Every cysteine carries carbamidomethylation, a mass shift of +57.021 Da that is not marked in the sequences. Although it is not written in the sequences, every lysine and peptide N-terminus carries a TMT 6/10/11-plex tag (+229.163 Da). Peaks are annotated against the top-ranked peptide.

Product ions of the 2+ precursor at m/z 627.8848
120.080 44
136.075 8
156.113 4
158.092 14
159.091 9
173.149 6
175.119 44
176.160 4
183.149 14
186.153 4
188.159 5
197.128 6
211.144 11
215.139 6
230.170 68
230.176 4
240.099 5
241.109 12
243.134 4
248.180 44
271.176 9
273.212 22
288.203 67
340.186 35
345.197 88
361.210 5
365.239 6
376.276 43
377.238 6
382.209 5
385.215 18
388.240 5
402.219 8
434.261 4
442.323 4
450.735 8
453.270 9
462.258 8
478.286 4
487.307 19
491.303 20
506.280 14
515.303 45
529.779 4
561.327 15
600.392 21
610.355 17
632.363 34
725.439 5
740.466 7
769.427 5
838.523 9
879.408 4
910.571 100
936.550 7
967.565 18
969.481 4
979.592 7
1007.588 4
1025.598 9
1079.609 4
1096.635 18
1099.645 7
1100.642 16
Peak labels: 158.092: y1-NH3 | 175.119: y1 | 183.149: int(IP-CO) | 211.144: int(IP) | 215.139: int(LE-CO) | 230.170: whole tag | 243.134: int(LE) | 271.176: y2-NH3 | 288.203: y2 | 340.186: int(PLE) | 345.197: b1 | 402.219: b2 | 453.270: int(IPLE) | 487.307: a3 | 515.303: b3 | 610.355: y5-NH3 | 725.439: b5 | 740.466: y6 | 838.523: b6 | 910.571: y8 | 967.565: b7
Possible peptides:
* DGLIPLEIR (0.99)
Chemical formula: C54[13C]4H100N13[15N]O16
Theoretical neutral mass: 1253.7546 Da
Precursor mass error: +0.3 ppm
Intensity explained: 55%
Backbone bonds with an ion: 7 of 8
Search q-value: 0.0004
Source protein: Methanethiol oxidase (Selenbp1, Q8VIF7)
Location: 246-254
Measured neutral mass: 1253.755 Da
Order not shown by the fragments: I4-P5

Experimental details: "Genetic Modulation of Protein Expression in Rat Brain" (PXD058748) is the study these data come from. Organism of origin: Rattus norvegicus. Sample conditions: material: whole brain. The protease used was trypsin. Fragmentation by HCD; spectra measured on Orbitrap Fusion.